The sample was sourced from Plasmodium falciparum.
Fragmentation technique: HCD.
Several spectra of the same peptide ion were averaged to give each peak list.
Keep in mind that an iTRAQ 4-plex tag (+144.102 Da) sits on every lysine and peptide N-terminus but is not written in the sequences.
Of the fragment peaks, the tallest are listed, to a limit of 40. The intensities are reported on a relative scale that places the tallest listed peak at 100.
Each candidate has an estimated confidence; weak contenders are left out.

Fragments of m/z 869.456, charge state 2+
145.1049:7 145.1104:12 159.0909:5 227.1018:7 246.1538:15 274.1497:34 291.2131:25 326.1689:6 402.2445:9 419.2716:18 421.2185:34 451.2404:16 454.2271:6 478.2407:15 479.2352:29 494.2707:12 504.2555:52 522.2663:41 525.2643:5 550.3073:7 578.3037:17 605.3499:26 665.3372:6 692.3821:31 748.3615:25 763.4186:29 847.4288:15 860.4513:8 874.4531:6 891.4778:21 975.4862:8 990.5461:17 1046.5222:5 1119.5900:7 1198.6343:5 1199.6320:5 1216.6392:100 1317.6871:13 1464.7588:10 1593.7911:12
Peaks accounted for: y1 at 291.2131 | y2 at 419.2716 | y3 at 605.3499 | y4 at 692.3821 | y5 at 763.4186 | y6 at 891.4778 | y7 at 990.5461 | y8 at 1119.5900 | y9 at 1216.6392 | y10 at 1317.6871 | y11 at 1464.7588 | b1 at 274.1497 | b2 at 421.2185 | b3 at 522.2663 | b5 at 748.3615 | b6 at 847.4288 | b7 at 975.4862 | b8 at 1046.5222 | y2-17 at 402.2445 | y6-17 at 874.4531 | y9-18 at 1198.6343 | b3-18 at 504.2555 | a1 at 246.1538 | a3 at 494.2707 | precursor-18(2+) at 860.4513 | PE internal at 227.1018 | PEV internal at 326.1689 | PEVQ internal at 454.2271 | PEVQA internal at 525.2643 | immonium W at 159.0909 | whole tag at 145.1104 | y9-18 M+1 at 1199.6320
Candidate: EFTPEVQASWQK [99%]
Modified residues: only the fixed ones; Formula: C74[13C]6H120N18[15N]2O23; Calculated monoisotopic mass: 1736.8977 Da; Explained intensity: 85%; Backbone bonds with an ion: 11 of 11